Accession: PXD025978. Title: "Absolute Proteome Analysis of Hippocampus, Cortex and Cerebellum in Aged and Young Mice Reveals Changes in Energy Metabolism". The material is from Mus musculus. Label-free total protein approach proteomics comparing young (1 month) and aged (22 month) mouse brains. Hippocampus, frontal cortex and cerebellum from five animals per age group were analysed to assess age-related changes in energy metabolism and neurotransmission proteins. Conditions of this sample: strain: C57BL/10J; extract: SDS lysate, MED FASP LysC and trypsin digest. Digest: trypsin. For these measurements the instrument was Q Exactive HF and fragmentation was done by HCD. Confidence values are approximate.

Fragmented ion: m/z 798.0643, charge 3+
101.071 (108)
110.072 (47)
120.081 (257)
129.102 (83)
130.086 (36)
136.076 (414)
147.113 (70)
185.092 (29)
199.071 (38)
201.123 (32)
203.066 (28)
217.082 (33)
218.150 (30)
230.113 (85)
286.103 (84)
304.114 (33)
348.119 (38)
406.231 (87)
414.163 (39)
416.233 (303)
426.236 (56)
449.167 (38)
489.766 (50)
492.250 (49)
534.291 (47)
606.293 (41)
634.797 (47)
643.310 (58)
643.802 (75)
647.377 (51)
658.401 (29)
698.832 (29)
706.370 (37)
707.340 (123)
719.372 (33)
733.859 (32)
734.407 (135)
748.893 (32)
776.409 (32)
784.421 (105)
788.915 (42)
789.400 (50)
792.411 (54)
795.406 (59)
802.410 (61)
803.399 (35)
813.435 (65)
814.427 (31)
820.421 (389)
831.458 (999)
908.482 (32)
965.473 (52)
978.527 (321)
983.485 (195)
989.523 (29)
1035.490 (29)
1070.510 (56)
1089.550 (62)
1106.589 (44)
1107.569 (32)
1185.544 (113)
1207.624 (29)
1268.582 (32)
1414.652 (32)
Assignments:
- y1, 147.113
- y2, 218.150
- y4, 406.231
- y5, 534.291
- y6, 647.377
- y7, 734.407
- y8, 831.458
- y8^2, 416.233
- y9, 978.527
- y9^2, 489.766
- y10, 1106.589
- y11, 1207.624
- b7, 707.340
- b8, 820.421
- b9, 983.485
- b10, 1070.510
- b11, 1185.544
- b13, 1414.652
- y1-H2O, 129.102
- y1-NH3, 130.086
- y2-NH3, 201.123
- y8-NH3, 814.427
- y10-NH3, 1089.550
- b8-H2O, 802.410
- b8-NH3, 803.399
- b9-H2O, 965.473
- b12-H2O, 1268.582
- PS internal, 185.092
- DT-H2O internal, 199.071
- SD internal, 203.066
- DT internal, 217.082
- TQ internal, 230.113
- SDT-H2O internal, 286.103
- SDT internal, 304.114
- PSLQ internal, 426.236
- PQGPPE internal, 606.293
- immonium Q, 101.071
- immonium F, 120.081
- immonium Y, 136.076
Proposed peptide: TPQGPPEIYSDTQFPSLQSTAK
Assignment confidence: probable, 95%
Other contenders: none found
Molecular formula: C106H162N26O37; Theoretical neutral mass: 2391.1594 Da; Precursor error: +4.9 ppm; Matched intensity: 81%; Cleavages seen: 14 of 21; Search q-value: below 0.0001; From protein: Protein CDV3 (Cdv3, Q4VAA2); Observed mass: 2391.171 Da; Order not shown by the fragments: T1-E7, S19-T20